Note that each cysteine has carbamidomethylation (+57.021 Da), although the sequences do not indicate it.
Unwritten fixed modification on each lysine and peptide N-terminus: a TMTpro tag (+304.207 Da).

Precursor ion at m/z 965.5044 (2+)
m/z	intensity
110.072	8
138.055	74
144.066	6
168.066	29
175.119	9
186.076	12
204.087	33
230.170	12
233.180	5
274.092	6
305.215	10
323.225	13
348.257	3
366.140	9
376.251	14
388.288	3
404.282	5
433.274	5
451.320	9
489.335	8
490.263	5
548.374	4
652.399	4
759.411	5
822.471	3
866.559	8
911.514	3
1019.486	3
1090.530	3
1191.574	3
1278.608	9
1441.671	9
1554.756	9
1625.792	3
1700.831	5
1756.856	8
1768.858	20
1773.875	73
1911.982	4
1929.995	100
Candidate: ALYSTAMESIQGGAAR
Match probability: 99%
PTMs: only the fixed ones
Elemental formula: C76[13C]7H137N21[15N]2O27S
Mass error: -0.4 ppm
Intensity explained: 35%
Bonds covered: 8 of 15
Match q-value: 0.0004
From protein: Phosphatidylinositol 4-phosphate 5-kinase type-1 gamma (PIP5K1C, A0A9F5J6S0)
Species: Python bivittatus
Peak assignments:
110.072	8	?
138.055	74	?
144.066	6	?
168.066	29	?
175.119	9	y1
186.076	12	?
204.087	33	?
230.170	12	?
233.180	5	?
274.092	6	?
305.215	10	cleaved tag
323.225	13	?
348.257	3	a1
366.140	9	?
376.251	14	b1
388.288	3	?
404.282	5	?
433.274	5	?
451.320	9	?
489.335	8	b2
490.263	5	?
548.374	4	?
652.399	4	b3
759.411	5	y8
822.471	3	b5-H2O
866.559	8	?
911.514	3	b6
1019.486	3	y10
1090.530	3	y11
1191.574	3	y12
1278.608	9	y13
1441.671	9	y14
1554.756	9	y15
1625.792	3	?
1700.831	5	?
1756.856	8	?
1768.858	20	?
1773.875	73	?
1911.982	4	?
1929.995	100	prec

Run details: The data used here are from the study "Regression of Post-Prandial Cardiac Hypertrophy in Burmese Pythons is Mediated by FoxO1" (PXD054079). The sample is from Python bivittatus. Sample details: material: heart ventricle tissue; mixed: pooled feeding timepoints (TMT multiplex). The protease here was trypsin. Which instrument? Q Exactive HF-X. Peaks come from MaxQuant's processed lists, in which most multiply charged fragments are given as 1+.